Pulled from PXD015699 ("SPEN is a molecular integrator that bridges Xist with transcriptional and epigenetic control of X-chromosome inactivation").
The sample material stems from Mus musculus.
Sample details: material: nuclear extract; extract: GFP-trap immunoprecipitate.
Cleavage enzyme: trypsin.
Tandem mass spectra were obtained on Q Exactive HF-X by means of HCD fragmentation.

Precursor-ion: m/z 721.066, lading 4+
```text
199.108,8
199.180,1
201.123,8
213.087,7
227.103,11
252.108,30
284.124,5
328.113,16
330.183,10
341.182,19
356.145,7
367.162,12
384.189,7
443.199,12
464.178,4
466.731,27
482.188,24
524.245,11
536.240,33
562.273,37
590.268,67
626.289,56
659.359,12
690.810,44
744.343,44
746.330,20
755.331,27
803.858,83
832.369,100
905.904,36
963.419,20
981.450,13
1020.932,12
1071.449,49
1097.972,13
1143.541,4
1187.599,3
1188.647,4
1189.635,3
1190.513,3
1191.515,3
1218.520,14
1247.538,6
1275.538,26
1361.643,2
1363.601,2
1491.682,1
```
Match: GRDNFPGPDDFGPEEGFDASDEAARGR [99%]
Chemical formula: C121H173N37O46 | Calculated monoisotopic mass: 2880.2335 Da | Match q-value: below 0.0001 | Neutral mass: 2880.235 Da | Order taken from the database: G1-N4, G16-F17, A19-D21, E22-R27
Assignments: 832.369 -> y16^2; 803.858 -> y15^2; 590.268 -> b5; 626.289 -> y12^2; 1071.449 -> b10; 744.343 -> b7; 690.810 -> y13^2; 562.273 -> a5; 905.904 -> y17^2; 536.240 -> y15^3; 466.731 -> y9^2; 755.331 -> y14^2; 1275.538 -> b12; 482.188 -> internal-PGPDD; 963.419 -> y18^2; 746.330 -> y14-H2O^2; 328.113 -> internal-PDD; 1218.520 -> b11; 1097.972 -> y21^2; 367.162 -> internal-PGPD; 659.359 -> y6; 1020.932 -> y19^2; 443.199 -> b4; 227.103 -> internal-PE; 524.245 -> y10^2; 330.183 -> y6^2; 199.108 -> internal-PE-CO; 356.145 -> internal-PEE; 213.087 -> internal-PD; 1247.538 -> a12; 284.124 -> internal-GPE